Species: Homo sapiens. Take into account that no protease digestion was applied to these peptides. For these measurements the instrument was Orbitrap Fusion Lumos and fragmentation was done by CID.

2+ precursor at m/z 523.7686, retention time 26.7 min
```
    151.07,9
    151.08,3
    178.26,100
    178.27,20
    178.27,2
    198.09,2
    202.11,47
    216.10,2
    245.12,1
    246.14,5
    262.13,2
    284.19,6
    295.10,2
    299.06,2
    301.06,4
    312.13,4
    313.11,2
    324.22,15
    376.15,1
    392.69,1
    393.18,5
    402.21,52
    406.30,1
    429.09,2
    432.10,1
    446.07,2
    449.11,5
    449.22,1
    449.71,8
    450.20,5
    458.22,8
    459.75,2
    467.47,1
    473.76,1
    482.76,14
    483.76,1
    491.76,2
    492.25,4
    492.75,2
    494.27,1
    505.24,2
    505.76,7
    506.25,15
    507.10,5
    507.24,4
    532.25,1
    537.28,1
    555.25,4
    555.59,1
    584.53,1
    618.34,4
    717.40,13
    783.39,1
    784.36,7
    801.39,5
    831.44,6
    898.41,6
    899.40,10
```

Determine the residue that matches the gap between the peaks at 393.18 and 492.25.
Gap: 99.07 | Match: valine (V) | Residue mass: 99.07

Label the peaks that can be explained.
  246.14 y(2) +NL
  393.18 y(3) +M(+15.99)
  492.25 y(4) +V
  717.40 y(6) +PK
  831.44 y(7) +N
  216.10 b(2) +QS
  801.39 b(7)
  458.22 b(8)++ +N
  376.15 y(3)-NH3
  198.09 b(2)-H2O
  312.13 b(3)-H2O
  313.11 b(3)-NH3
  537.28 b(5)-H2O
  783.39 b(7)-H2O
  784.36 b(7)-NH3
  392.69 b(7)-NH3++
  898.41 b(8)-NH3
  449.22 b(8)-H2O++
  449.71 b(8)-NH3++

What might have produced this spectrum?
- QSNPKVM(+15.99)NL 0.99

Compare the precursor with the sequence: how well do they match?
The calculated m/z is 523.7686, so the error is 0.0 ppm.

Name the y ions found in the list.
y2, y3, y4, y6 and y7.

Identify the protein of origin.
Putative protein FAM10A5 (ST13P5, Q8NFI4), residues 349 to 357; the same sequence is also encoded elsewhere (other genes: 1).